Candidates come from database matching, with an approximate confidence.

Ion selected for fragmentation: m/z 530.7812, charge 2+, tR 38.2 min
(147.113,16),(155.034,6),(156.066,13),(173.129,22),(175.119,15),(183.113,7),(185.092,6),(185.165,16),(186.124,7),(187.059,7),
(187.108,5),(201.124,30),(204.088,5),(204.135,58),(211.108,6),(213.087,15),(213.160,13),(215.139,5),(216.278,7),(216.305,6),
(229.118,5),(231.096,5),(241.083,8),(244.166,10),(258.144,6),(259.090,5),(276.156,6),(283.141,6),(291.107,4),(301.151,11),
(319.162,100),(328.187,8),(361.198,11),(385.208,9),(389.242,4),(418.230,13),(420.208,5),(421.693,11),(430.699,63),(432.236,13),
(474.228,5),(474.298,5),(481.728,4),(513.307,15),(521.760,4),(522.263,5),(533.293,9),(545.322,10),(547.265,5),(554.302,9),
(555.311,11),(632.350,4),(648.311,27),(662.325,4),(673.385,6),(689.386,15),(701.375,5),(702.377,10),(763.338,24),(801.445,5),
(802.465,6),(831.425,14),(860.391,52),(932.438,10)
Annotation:
147.113,y1 +K
276.156,y2 +E
420.208,y4 +SG
533.293,y5 +I
632.350,y6 +V
689.386,y7 +G
802.465,y8 +I
259.090,b2 +EE
258.144,y2-H2O
241.083,b2-H2O
231.096,a2
522.263,prec-NH3 2+
Hits:
1. EEIGVISGEK - strong, 90%
PTMs: none
Chemical formula: C45H77N11O18
Error: +2.9 ppm
Intensity explained: 11%
Backbone bonds with an ion: 7 of 9
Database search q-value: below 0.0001
Protein match: A-kinase anchoring protein 9 (AKAP9, A0A3Q1MK49)
Location: 667-676
Observed mass: 1059.548 Da
Residues whose order the peaks leave open: S7-G8
Probable second peptide in the scan: VTPDTDWAR/2 at m/z 530.76, with y1 175.119, b2 201.124, y3 432.236, y4 547.265, y5 648.311, y6 763.338, y7 860.391

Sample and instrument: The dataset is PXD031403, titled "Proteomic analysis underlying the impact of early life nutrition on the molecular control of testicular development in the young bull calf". Source organism: Bos taurus. The sample: material: testes parenchyma. Proteins were cut into peptides with trypsin. MS2 spectra: HCD, acquired on Q Exactive.